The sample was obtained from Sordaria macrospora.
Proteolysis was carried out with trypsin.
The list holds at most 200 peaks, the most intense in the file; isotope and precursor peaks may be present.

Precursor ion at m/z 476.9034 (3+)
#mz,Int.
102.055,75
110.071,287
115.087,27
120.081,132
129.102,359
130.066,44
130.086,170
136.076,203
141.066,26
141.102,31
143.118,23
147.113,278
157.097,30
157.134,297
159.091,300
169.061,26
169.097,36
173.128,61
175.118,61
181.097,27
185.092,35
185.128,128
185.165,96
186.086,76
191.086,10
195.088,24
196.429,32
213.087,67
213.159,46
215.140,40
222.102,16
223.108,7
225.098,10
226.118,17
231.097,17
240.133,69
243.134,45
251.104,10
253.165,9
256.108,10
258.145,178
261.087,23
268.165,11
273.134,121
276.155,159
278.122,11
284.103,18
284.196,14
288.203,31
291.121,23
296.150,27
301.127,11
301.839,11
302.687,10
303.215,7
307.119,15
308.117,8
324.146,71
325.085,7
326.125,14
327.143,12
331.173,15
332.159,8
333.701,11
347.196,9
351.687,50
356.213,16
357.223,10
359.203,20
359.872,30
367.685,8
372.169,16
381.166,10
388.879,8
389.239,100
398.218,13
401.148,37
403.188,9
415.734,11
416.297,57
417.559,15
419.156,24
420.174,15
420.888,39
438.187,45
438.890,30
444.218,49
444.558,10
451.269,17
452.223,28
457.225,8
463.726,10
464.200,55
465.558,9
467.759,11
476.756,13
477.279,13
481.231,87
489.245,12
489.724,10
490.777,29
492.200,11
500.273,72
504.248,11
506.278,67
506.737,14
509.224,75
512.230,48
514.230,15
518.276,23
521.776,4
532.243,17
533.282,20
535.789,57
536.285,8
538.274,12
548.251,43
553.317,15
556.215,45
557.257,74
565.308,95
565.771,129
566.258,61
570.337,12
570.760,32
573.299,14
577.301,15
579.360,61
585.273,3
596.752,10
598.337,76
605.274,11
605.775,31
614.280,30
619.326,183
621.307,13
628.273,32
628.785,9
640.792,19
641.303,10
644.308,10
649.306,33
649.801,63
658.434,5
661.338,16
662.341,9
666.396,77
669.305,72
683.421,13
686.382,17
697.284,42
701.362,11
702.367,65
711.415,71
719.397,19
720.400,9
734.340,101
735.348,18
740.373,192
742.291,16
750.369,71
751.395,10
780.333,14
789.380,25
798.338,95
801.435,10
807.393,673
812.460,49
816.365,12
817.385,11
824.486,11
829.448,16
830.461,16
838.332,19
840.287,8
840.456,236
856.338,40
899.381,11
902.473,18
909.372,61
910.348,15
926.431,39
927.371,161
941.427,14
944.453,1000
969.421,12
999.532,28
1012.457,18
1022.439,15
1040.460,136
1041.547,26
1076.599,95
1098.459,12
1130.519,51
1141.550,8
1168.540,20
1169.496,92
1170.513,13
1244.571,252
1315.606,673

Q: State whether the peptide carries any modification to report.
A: None to report.

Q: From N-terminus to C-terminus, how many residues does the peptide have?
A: Residue count: 12.

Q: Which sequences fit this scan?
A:
- IANWHGMTEIEK 0.99

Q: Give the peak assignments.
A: y_8 = 944.453, y_7 = 807.393, y_11 = 1315.606, y_1-H2O = 129.102, immonium W = 159.091, a_2 = 157.134, immonium H = 110.071, y_1 = 147.113, y_10 = 1244.571, y_5 = 619.326, y_2-H2O = 258.145, y_1-NH3 = 130.086, y_2 = 276.155, b_9 = 1040.460, y_9(2+) = 565.771, b_2 = 185.128, internal-NW-CO = 273.134, y_3 = 389.239, internal-AN = 186.086, immonium E = 102.055, internal-ANWH = 509.224, y_9-NH3(2+) = 557.257, y_4-H2O = 500.273, internal-WH = 324.146, y_6 = 750.369, internal-TE-H2O = 213.087, y_11-NH3(2+) = 649.801, y_9 = 1130.519, internal-EI = 243.134, internal-NWH = 438.187, y_2-NH3(2+) = 130.066, internal-EI-CO = 215.140, y_8-H2O = 926.431, y_11-H2O(2+) = 649.306, y_10-NH3(2+) = 614.280, internal-WH-CO = 296.150, y_7-H2O = 789.380, internal-HG = 195.088, internal-GMTE = 419.156, y_4 = 518.276, internal-TE = 231.097, internal-ANW = 372.169, b_9-H2O = 1022.439, b_5-NH3 = 605.274, internal-NW = 301.127, y_8-H2O(2+) = 463.726, internal-WHG = 381.166

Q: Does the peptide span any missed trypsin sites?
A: Count: 0.

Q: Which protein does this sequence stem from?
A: Uncharacterized protein (SMACR_07775, A0A8S8ZPI2), residues 221 to 232.

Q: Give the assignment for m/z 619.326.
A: The ion y_5 gives the peak at m/z 619.326; it corresponds to the last 5 residues (TEIEK), charge 1+.

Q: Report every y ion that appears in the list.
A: y1, y2, y3, y4, y5, y6, y7, y8, y9, y10 and y11.